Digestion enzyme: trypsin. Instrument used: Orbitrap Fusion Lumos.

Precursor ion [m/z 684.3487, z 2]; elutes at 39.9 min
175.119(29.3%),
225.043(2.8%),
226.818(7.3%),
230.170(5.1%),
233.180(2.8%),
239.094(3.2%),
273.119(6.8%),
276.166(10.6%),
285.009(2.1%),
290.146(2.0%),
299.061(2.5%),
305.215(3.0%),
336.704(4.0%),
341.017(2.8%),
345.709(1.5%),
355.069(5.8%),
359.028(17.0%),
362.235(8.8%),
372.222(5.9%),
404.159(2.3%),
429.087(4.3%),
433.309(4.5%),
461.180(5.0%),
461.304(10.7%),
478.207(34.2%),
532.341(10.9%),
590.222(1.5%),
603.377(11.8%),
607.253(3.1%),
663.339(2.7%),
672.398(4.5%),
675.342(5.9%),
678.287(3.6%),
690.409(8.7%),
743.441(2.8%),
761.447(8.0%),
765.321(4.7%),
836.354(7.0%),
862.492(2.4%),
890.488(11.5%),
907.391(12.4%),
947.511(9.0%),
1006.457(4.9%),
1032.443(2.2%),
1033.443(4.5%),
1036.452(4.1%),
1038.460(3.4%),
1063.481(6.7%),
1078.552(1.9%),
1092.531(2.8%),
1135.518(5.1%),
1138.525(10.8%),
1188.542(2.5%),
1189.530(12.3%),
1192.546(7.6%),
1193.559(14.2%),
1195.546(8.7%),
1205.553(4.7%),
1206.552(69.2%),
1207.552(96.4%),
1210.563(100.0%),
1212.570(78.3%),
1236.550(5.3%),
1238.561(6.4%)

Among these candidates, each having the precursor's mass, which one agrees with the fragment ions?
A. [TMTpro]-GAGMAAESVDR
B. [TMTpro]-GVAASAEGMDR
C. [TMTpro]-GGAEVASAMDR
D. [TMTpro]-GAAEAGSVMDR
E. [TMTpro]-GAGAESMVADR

Answer: B

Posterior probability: 99%
Identified fragments: 175.119 (y1) | 290.146 (y2) | 478.207 (y4) | 607.253 (y5) | 678.287 (y6) | 765.321 (y7) | 836.354 (y8) | 907.391 (y9) | 1006.457 (y10) | 362.235 (b1) | 461.304 (b2) | 532.341 (b3) | 603.377 (b4) | 690.409 (b5) | 761.447 (b6) | 890.488 (b7) | 947.511 (b8) | 1078.552 (b9) | 273.119 (y2-NH3) | 404.159 (y3-NH3) | 461.180 (y4-NH3) | 590.222 (y5-NH3) | 672.398 (b5-H2O) | 743.441 (b6-H2O) | 433.309 (a2) | 862.492 (a7) | 675.342 (precursor-H2O^2+) | 305.215 (tag ion)